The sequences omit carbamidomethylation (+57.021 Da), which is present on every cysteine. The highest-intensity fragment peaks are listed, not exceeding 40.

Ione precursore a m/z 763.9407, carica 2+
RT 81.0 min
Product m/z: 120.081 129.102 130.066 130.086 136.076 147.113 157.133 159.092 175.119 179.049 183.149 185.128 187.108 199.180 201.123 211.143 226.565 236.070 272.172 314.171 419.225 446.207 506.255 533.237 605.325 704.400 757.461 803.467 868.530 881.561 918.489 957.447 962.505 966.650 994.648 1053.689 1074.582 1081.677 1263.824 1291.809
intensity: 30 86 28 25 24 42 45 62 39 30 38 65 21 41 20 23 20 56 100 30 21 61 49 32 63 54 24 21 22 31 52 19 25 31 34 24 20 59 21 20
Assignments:
- 179.05: y1
- 236.07: y2
- 446.21: y4
- 533.24: y5
- 881.56: b9
- 994.65: b10
- 1081.68: b11
- 1291.81: b13
- 966.65: a10
- 1263.82: a13
Interpretation: RVVVTGIGVISPIGC, probability 80%
Observed mass: 1525.867 Da

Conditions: Taxon: Fervidobacterium pennivorans DSM 9078. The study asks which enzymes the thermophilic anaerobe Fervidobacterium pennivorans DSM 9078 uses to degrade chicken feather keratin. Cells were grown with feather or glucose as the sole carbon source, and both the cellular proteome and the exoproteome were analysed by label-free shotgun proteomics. Recorded for this sample: strain: DSM 9078; genome: CP003260. The digesting enzyme was trypsin. The instrument used was Orbitrap Exploris 480.